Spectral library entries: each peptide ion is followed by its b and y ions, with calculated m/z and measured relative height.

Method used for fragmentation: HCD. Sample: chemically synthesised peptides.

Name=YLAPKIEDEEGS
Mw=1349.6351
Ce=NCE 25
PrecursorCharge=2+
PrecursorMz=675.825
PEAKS
#1 106.05 / 8 = y1
#2 163.07 / 27 = y2
#3 277.15 / 100 = b2
#4 292.11 / 7 = y3
#5 348.19 / 42 = b3
#6 421.16 / 1 = y4
#7 502.23 / 7 = y9^2
#8 530.27 / 5 = b9^2
#9 536.18 / 2 = y5
#10 537.75 / 16 = y10^2
#11 594.29 / 1 = y11^2
#12 594.79 / 15 = b10^2
#13 623.30 / 10 = b11^2
#14 665.23 / 2 = y6
#15 686.42 / 4 = b6
#16 778.31 / 2 = y7
#17 815.47 / 6 = b7
#18 906.41 / 3 = y8
#19 930.49 / 6 = b8
#20 1003.46 / 61 = y9
#21 1059.54 / 20 = b9
#22 1074.49 / 58 = y10
#23 1187.58 / 3 = y11
#24 1188.58 / 26 = b10
#25 1245.60 / 3 = b11
//

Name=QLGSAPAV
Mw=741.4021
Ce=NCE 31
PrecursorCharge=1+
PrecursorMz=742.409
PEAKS
#1 189.12 / 4 = y2
#2 242.15 / 16 = b2
#3 286.18 / 100 = y3
#4 299.17 / 8 = b3
#5 357.21 / 14 = y4
#6 386.20 / 10 = b4
#7 457.24 / 21 = b5
#8 614.35 / 2 = y7
#9 625.33 / 4 = b7
//

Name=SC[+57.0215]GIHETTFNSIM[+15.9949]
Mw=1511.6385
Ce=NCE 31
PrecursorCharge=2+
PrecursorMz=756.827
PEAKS
#1 166.05 / 100 = y1
#2 248.07 / 5 = b2
#3 279.14 / 27 = y2
#4 305.09 / 4 = b3
#5 366.17 / 8 = y3
#6 418.18 / 1 = b4
#7 480.21 / 3 = y4
#8 517.22 / 2 = b9^2
#9 555.23 / 10 = b5
#10 574.25 / 6 = b10^2
#11 617.76 / 12 = b11^2
#12 684.28 / 14 = b6
#13 785.32 / 10 = b7
#14 886.37 / 13 = b8
#15 1033.44 / 15 = b9
#16 1147.48 / 16 = b10
#17 1234.52 / 20 = b11
#18 1347.60 / 8 = b12
//

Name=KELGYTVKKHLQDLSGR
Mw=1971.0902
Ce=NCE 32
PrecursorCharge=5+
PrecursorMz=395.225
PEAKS
#1 160.09 / 6 = y3^2
#2 175.12 / 19 = y1
#3 232.14 / 56 = y2
#4 258.14 / 4 = b2
#5 319.17 / 100 = y3
#6 371.23 / 4 = b3
#7 427.59 / 1 = y11^3
#8 428.25 / 9 = b4
#9 432.26 / 3 = y4
#10 433.26 / 3 = b11^3
#11 461.27 / 2 = y12^3
#12 475.95 / 1 = b12^3
#13 514.29 / 11 = b13^3
#14 527.29 / 1 = y9^2
#15 547.28 / 2 = y5
#16 591.31 / 5 = b5
#17 640.88 / 2 = y11^2
#18 649.39 / 2 = b11^2
#19 675.34 / 3 = y6
#20 692.36 / 3 = b6
//

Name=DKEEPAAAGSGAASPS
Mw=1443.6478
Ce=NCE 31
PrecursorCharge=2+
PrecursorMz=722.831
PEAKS
#1 203.10 / 100 = y2
#2 244.13 / 2 = b2
#3 290.13 / 17 = y3
#4 373.17 / 2 = b3
#5 478.72 / 1 = b10^2
#6 502.21 / 9 = b4
#7 507.23 / 3 = b11^2
#8 542.75 / 5 = b12^2
#9 578.27 / 2 = b13^2
#10 599.27 / 2 = b5
#11 621.78 / 4 = b14^2
#12 633.28 / 2 = y8
#13 670.30 / 4 = b6
#14 704.32 / 2 = y9
#15 741.34 / 10 = b7
#16 812.38 / 8 = b8
#17 869.40 / 3 = b9
#18 943.45 / 3 = y12
#19 956.43 / 2 = b10
#20 1013.45 / 2 = b11
#21 1084.49 / 6 = b12
#22 1155.53 / 9 = b13
#23 1242.56 / 27 = b14
//

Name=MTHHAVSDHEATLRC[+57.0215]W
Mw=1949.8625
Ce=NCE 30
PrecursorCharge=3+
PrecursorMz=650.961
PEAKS
#1 205.10 / 11 = y1
#2 233.10 / 5 = b2
#3 365.13 / 8 = y2
#4 370.15 / 32 = b3
#5 440.19 / 5 = b8^2
#6 507.21 / 16 = b4
#7 508.72 / 41 = b9^2
#8 521.23 / 14 = y3
#9 536.75 / 35 = y8^2
#10 573.24 / 51 = b10^2
#11 578.25 / 14 = b5
#12 594.27 / 5 = y9^2
#13 608.76 / 19 = b11^2
#14 634.31 / 16 = y4
#15 637.78 / 16 = y10^2
#16 659.29 / 3 = b12^2
#17 677.32 / 11 = b6
#18 687.32 / 16 = y11^2
#19 722.84 / 54 = y12^2
#20 735.36 / 46 = y5
#21 791.36 / 100 = y13^2
#22 806.40 / 97 = y6
#23 859.89 / 22 = y14^2
#24 879.38 / 32 = b8
#25 910.42 / 11 = y15^2
#26 935.44 / 54 = y7
#27 1072.50 / 8 = y8
#28 1274.56 / 5 = y10
#29 1373.63 / 5 = y11
#30 1444.66 / 3 = y12
//

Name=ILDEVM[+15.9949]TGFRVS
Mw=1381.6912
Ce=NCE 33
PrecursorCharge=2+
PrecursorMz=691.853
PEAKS
#1 106.05 / 1 = y1
#2 205.12 / 4 = y2
#3 227.18 / 73 = b2
#4 342.20 / 58 = b3
#5 361.22 / 24 = y3
#6 407.20 / 3 = y7^2
#7 456.73 / 5 = y8^2
#8 471.24 / 29 = b4
#9 508.29 / 15 = y4
#10 565.31 / 54 = y5
#11 570.31 / 5 = b5
#12 589.80 / 2 = b10^2
#13 635.31 / 3 = y11^2
#14 666.36 / 77 = y6
#15 717.35 / 1 = b6
#16 813.39 / 88 = y7
#17 912.46 / 40 = y8
#18 1041.50 / 27 = y9
#19 1156.53 / 100 = y10
#20 1178.59 / 2 = b10
#21 1269.61 / 21 = y11
//

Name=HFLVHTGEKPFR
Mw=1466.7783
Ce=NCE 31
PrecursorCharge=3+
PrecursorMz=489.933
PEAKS
#1 175.12 / 41 = y1
#2 210.12 / 4 = y3^2
#3 274.17 / 6 = y4^2
#4 285.13 / 86 = b2
#5 317.68 / 59 = b5^2
#6 322.19 / 6 = y2
#7 367.20 / 12 = y6^2
#8 368.20 / 20 = b6^2
#9 396.71 / 10 = b7^2
#10 398.22 / 29 = b3
#11 417.73 / 65 = y7^2
#12 419.24 / 92 = y3
#13 461.23 / 16 = b8^2
#14 486.26 / 73 = y8^2
#15 497.29 / 100 = b4
#16 525.28 / 16 = b9^2
#17 535.79 / 27 = y9^2
#18 547.34 / 45 = y4
#19 573.81 / 4 = b10^2
#20 592.33 / 67 = y10^2
#21 634.35 / 20 = b5
#22 665.87 / 90 = y11^2
#23 676.38 / 22 = y5
#24 733.40 / 96 = y6
#25 735.39 / 14 = b6
#26 834.45 / 80 = y7
#27 971.51 / 22 = y8
#28 1070.57 / 6 = y9
//

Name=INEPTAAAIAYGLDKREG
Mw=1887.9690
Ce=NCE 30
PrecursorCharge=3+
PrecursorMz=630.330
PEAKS
#1 181.10 / 2 = y3^2
#2 228.13 / 46 = b2
#3 357.18 / 21 = b3
#4 361.18 / 3 = y3
#5 469.24 / 3 = y8^2
#6 489.28 / 20 = y4
#7 504.76 / 4 = y9^2
#8 561.30 / 5 = y10^2
#9 596.82 / 13 = y11^2
#10 604.30 / 5 = y5
#11 632.34 / 22 = y12^2
#12 667.86 / 14 = y13^2
#13 717.39 / 3 = y6
#14 718.38 / 21 = y14^2
#15 766.91 / 100 = y15^2
#16 774.41 / 21 = y7
#17 831.43 / 19 = y16^2
#18 888.45 / 18 = y17^2
#19 937.47 / 22 = y8
#20 1008.51 / 29 = y9
#21 1121.59 / 13 = y10
#22 1192.63 / 11 = y11
#23 1263.67 / 4 = y12
#24 1334.71 / 4 = y13
#25 1435.75 / 2 = y14
//

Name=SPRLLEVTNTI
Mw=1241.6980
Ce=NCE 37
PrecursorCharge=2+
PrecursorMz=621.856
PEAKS
#1 132.10 / 10 = y1
#2 233.15 / 20 = y2
#3 341.19 / 7 = b3
#4 348.71 / 6 = b6^2
#5 448.76 / 3 = b8^2
#6 454.28 / 5 = b4
#7 567.36 / 14 = b5
#8 696.40 / 100 = b6
#9 795.47 / 36 = b7
#10 896.52 / 17 = b8
#11 1010.56 / 30 = b9
#12 1111.61 / 3 = b10
//

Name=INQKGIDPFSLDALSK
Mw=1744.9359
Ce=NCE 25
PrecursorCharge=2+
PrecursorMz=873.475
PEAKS
#1 147.11 / 10 = y1
#2 228.13 / 20 = b2
#3 234.14 / 32 = y2
#4 347.23 / 12 = y3
#5 356.19 / 36 = b3
#6 418.27 / 28 = y4
#7 484.29 / 12 = b4
#8 533.29 / 14 = y5
#9 541.31 / 16 = b5
#10 646.38 / 6 = y6
#11 654.39 / 24 = b6
#12 664.85 / 8 = b12^2
#13 695.88 / 22 = y13^2
#14 700.36 / 8 = b13^2
#15 733.41 / 10 = y7
#16 756.91 / 2 = b14^2
#17 759.91 / 20 = y14^2
#18 769.42 / 76 = b7
#19 800.42 / 4 = b15^2
#20 816.93 / 24 = y15^2
#21 880.48 / 2 = y8
#22 977.53 / 100 = y9
#23 1013.54 / 2 = b9
#24 1092.56 / 38 = y10
#25 1100.57 / 2 = b10
#26 1205.64 / 10 = y11
#27 1213.66 / 2 = b11
#28 1262.66 / 56 = y12
#29 1328.68 / 6 = b12
#30 1390.76 / 12 = y13
#31 1399.72 / 4 = b13
#32 1512.81 / 4 = b14
//

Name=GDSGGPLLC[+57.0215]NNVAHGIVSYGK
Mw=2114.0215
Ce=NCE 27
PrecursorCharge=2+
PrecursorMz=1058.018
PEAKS
#1 204.13 / 30 = y2
#2 367.20 / 32 = y3
#3 374.13 / 6 = b5
#4 454.23 / 96 = y4
#5 553.30 / 48 = y5
#6 584.27 / 39 = b7
#7 697.35 / 40 = b8
#8 723.40 / 54 = y7
#9 766.39 / 16 = y14^2
#10 857.38 / 6 = b9
#11 860.46 / 51 = y8
#12 871.46 / 74 = y16^2
#13 899.97 / 28 = y17^2
#14 928.48 / 25 = y18^2
#15 931.50 / 54 = y9
#16 971.99 / 99 = y19^2
#17 1029.51 / 6 = y20^2
#18 1030.57 / 13 = y10
#19 1144.61 / 21 = y11
#20 1184.54 / 12 = b12
#21 1258.65 / 32 = y12
#22 1392.63 / 27 = b14
#23 1418.68 / 100 = y13
#24 1531.77 / 33 = y14
#25 1562.74 / 20 = b16
#26 1661.81 / 39 = b17
//

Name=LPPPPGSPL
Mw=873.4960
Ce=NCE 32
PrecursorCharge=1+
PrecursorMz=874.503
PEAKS
#1 211.14 / 14 = b2
#2 229.15 / 8 = y2
#3 308.20 / 9 = b3
#4 316.19 / 2 = y3
#5 405.25 / 6 = b4
#6 470.26 / 12 = y5
#7 559.32 / 2 = b6
#8 567.31 / 76 = y6
#9 646.36 / 12 = b7
#10 664.37 / 100 = y7
#11 743.41 / 3 = b8
#12 761.42 / 53 = y8
//